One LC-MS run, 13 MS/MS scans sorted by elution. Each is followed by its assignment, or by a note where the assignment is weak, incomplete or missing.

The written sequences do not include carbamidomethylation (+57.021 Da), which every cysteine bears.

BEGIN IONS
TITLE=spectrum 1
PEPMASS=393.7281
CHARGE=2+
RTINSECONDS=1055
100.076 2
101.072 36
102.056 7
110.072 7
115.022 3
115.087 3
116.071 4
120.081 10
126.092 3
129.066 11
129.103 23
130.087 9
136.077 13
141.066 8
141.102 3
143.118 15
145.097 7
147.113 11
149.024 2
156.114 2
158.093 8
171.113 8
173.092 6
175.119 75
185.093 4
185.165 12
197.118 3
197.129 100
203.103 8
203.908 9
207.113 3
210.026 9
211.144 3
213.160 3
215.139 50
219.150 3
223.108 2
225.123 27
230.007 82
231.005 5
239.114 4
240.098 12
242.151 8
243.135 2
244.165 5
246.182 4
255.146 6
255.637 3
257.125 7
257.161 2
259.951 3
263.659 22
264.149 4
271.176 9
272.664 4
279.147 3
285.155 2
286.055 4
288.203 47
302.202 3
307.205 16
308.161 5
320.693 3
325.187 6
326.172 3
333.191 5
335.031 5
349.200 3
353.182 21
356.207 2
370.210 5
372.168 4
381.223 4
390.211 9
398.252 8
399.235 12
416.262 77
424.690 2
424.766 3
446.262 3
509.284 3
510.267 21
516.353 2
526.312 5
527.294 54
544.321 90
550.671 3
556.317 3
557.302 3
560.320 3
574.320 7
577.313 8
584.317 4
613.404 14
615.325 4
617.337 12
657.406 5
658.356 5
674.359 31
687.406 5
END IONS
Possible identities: {"EIGAQLR": "65%"}
Assigned peaks:
101.07 → Imm-Q
102.06 → a1
129.07 → internal-GA
143.12 → internal-IG-CO
158.09 → y1-NH3
171.11 → internal-IG
175.12 → y1
215.14 → a2
225.12 → b2-H2O
242.15 → internal-QL
243.14 → b2
257.13 → internal-GAQ
264.15 → y5-NH3++
271.18 → y2-NH3
272.66 → y5++
288.20 → y2
320.69 → y6-NH3++
353.18 → b4-H2O
370.21 → internal-IGAQ
398.25 → y3-H2O
399.24 → y3-NH3
416.26 → y3
527.29 → y5-NH3
544.32 → y5
657.41 → y6

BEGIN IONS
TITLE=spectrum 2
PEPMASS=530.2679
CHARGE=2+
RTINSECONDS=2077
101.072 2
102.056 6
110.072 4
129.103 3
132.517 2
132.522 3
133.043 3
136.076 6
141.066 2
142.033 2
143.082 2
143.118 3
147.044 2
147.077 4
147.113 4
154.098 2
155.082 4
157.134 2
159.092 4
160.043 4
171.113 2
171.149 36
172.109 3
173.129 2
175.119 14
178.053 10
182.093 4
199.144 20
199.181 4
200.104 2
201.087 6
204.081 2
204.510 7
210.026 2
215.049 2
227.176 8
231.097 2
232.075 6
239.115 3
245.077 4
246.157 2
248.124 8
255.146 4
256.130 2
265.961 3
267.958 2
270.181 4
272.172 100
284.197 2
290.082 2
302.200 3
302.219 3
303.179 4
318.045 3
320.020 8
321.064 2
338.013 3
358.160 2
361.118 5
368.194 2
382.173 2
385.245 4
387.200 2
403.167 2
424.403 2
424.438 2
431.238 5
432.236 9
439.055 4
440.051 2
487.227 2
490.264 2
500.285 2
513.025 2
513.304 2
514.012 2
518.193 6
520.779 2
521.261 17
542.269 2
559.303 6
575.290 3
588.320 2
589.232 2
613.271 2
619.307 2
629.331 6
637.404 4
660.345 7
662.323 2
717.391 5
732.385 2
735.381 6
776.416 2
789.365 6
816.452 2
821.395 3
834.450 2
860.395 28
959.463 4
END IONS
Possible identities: none found

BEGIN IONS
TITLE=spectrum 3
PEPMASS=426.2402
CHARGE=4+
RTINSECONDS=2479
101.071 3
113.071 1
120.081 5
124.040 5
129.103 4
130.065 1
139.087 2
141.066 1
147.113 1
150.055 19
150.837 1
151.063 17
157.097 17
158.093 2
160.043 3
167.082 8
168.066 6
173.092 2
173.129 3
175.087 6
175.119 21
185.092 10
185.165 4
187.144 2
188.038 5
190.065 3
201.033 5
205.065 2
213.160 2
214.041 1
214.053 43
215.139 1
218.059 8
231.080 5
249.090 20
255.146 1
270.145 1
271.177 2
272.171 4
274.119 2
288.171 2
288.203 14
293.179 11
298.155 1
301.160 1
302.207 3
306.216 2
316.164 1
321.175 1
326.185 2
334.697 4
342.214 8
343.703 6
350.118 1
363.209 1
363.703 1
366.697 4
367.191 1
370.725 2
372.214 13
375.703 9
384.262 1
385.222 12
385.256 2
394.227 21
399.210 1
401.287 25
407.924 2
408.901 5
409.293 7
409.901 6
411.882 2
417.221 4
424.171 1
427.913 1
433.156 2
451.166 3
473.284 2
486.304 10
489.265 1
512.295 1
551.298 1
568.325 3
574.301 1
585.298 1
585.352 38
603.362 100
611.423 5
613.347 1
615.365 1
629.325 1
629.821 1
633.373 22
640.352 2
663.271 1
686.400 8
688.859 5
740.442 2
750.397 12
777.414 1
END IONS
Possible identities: {"LVLTQEQLHQLHSR": "90%"}
Cleavages seen: 8 of 13
Assigned peaks:
101.07 → Imm-Q
158.09 → y1-NH3
175.12 → y1
185.17 → a2
213.16 → b2
399.21 → y3
512.30 → y4
574.30 → y9++
629.33 → y10-H2O++
629.82 → y10-NH3++
640.35 → y5
688.86 → y11++
777.41 → y6

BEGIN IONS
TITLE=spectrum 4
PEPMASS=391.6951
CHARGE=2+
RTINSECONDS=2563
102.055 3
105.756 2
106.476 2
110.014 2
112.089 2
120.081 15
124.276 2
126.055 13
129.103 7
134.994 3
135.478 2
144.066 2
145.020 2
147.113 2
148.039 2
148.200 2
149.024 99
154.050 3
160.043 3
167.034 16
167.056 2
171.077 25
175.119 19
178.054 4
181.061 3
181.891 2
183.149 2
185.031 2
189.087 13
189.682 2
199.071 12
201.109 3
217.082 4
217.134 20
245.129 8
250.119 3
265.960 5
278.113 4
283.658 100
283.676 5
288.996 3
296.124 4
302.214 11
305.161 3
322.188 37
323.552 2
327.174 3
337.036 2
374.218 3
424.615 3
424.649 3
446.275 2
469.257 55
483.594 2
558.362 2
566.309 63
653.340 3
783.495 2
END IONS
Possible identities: none found

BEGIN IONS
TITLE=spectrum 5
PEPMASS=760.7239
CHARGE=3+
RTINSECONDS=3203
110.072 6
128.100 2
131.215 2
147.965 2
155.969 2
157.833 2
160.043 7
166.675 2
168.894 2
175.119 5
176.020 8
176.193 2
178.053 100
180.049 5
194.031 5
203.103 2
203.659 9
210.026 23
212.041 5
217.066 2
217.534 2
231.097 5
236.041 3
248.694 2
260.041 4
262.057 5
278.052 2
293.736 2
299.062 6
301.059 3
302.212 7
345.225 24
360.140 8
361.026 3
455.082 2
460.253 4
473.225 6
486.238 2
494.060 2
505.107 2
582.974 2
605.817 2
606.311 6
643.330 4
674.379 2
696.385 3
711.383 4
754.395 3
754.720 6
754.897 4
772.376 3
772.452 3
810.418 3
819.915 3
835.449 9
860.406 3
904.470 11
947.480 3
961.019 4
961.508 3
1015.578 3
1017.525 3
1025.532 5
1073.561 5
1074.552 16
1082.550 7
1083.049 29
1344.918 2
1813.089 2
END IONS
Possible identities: no confident match

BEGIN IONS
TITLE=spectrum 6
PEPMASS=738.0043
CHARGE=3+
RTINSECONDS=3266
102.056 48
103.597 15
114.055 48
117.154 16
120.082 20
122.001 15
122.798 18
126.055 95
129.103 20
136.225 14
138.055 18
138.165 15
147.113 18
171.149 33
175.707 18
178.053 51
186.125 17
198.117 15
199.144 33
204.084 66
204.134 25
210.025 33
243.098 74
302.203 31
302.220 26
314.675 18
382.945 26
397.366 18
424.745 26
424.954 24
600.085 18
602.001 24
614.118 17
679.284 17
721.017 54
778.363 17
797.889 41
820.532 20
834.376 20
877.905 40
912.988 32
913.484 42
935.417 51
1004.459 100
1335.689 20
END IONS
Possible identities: no peptide assigned

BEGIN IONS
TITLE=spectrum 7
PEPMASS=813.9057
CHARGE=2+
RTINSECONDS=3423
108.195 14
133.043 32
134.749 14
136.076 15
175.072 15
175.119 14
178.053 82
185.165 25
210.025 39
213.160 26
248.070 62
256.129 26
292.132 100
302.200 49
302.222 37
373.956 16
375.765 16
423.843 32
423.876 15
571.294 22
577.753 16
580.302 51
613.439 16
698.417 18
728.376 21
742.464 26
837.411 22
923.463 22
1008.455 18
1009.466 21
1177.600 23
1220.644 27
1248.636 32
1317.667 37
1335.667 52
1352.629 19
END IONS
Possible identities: unidentified

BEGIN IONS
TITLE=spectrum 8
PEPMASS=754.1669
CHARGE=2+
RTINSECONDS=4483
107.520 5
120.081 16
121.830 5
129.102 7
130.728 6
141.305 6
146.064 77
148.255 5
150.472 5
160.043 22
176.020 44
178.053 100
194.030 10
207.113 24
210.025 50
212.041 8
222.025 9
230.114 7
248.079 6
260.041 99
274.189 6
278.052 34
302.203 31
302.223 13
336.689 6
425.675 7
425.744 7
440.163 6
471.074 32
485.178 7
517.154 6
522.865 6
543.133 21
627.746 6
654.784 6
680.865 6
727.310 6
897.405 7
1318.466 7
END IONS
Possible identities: no peptide assigned

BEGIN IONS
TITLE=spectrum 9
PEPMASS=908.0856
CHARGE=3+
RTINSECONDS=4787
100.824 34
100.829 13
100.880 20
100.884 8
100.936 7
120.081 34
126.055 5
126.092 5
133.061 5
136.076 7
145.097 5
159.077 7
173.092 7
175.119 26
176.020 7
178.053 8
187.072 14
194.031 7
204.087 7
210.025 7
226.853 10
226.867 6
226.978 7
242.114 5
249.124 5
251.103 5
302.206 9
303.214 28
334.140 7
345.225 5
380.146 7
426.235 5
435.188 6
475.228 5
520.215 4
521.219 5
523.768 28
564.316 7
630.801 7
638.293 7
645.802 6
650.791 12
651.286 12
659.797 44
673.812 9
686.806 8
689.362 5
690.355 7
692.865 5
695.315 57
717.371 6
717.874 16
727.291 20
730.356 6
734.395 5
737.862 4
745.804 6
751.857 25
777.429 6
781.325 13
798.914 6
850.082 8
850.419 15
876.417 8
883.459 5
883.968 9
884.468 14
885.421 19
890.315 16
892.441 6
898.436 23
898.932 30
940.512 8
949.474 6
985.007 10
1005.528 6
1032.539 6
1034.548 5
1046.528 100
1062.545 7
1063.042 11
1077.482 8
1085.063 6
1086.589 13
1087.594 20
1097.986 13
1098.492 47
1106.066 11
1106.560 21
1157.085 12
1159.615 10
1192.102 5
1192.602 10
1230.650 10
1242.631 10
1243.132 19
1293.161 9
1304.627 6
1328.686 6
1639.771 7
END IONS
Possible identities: no peptide assigned

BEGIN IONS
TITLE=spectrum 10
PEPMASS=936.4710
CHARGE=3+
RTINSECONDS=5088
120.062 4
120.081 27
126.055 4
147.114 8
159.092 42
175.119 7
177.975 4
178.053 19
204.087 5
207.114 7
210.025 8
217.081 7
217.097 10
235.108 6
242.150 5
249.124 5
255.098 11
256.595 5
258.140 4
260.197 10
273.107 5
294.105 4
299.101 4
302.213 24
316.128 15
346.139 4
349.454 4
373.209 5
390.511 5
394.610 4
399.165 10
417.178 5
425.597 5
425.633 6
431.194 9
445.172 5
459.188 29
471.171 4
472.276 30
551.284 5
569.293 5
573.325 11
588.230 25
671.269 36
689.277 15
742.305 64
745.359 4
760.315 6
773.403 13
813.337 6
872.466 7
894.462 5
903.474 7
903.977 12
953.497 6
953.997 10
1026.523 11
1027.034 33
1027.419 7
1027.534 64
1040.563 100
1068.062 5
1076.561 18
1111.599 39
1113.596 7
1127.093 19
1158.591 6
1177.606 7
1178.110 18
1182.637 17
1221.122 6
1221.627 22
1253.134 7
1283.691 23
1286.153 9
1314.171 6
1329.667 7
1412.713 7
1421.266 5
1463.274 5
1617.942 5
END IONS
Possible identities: unidentified

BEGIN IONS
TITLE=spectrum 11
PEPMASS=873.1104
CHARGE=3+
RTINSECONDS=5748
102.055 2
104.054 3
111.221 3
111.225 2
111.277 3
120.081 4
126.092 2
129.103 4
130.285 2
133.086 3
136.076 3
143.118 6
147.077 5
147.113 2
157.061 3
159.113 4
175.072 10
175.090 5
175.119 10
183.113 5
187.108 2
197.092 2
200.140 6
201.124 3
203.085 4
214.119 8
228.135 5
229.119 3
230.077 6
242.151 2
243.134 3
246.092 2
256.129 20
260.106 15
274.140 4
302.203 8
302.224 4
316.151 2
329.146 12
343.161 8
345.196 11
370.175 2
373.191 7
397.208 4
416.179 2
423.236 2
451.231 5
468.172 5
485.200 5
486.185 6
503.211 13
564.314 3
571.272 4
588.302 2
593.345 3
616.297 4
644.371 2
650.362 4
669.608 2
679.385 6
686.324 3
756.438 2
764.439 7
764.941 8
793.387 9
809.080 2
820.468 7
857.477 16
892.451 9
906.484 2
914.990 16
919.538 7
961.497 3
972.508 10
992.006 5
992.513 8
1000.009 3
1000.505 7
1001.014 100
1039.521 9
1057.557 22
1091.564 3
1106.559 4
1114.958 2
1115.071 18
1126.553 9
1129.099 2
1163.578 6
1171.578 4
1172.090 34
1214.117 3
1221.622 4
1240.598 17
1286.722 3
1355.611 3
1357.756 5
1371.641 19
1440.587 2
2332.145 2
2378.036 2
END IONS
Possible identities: no confident match

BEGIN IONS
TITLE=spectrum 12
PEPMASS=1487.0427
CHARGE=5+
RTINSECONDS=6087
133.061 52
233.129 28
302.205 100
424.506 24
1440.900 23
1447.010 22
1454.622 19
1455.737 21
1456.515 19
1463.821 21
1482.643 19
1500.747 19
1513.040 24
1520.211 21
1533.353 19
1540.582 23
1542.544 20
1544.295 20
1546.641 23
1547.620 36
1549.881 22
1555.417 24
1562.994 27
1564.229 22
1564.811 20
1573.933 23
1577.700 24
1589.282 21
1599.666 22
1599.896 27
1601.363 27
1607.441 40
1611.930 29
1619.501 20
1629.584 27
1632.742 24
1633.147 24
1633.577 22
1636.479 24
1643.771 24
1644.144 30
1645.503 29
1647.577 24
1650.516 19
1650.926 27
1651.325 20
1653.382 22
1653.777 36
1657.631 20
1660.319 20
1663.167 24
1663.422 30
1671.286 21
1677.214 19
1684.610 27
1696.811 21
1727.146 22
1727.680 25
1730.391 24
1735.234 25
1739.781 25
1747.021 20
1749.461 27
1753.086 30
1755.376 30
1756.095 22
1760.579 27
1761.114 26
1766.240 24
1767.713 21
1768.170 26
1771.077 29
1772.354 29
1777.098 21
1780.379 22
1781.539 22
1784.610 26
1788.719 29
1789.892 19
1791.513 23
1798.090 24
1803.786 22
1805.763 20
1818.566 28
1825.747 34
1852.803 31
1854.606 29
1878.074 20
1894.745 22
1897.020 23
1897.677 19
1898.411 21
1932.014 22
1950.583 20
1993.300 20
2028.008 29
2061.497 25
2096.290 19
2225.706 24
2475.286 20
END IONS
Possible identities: none found

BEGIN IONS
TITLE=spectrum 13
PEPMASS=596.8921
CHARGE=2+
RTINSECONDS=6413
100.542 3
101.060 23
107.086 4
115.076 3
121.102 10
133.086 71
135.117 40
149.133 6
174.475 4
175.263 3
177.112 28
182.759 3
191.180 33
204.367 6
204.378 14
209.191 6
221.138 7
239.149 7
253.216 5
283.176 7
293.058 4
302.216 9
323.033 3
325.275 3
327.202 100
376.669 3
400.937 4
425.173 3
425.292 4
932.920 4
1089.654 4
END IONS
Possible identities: unidentified

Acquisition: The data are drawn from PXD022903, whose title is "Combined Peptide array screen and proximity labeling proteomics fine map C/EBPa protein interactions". The biological source of the sample is Homo sapiens. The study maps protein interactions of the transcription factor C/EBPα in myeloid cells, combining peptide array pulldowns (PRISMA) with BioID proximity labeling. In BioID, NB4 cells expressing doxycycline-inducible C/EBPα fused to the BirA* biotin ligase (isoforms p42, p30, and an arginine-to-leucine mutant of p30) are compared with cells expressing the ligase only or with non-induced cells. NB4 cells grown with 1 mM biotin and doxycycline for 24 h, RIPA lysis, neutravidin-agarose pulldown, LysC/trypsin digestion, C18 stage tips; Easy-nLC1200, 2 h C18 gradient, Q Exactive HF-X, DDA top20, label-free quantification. The sample: strain: NB4; material: cells; genotype: BirA* ligase only (control); extract: neutravidin pulldown of biotinylated proteins; method: BioID, label-free DDA, Q Exactive HF-X. Digest: trypsin. Ion dissociation was performed by HCD.